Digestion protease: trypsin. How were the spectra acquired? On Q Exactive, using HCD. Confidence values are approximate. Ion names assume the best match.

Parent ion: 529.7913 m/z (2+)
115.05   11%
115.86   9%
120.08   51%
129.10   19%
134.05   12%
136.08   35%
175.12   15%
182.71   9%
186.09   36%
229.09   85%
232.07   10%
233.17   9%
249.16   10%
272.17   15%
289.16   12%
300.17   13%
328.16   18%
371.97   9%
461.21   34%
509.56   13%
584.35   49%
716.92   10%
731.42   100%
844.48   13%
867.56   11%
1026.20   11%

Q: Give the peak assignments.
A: 175.12 = y1 | 272.17 = y2 | 584.35 = y5 | 731.42 = y6 | 115.05 = b1 | 229.09 = b2 | 328.16 = b3 | 300.17 = a3 | 120.08 = imm F

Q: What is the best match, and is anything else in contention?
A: [+43.0058]-ANVFAQLPR [strong, 85%]

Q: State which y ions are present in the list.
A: y1, y2, y5 and y6.

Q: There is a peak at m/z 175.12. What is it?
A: m/z 175.12 corresponds to y1, i.e. the last residue (R), charge 1+.

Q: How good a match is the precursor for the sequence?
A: The expected m/z is 529.7907, making the error +1.1 ppm.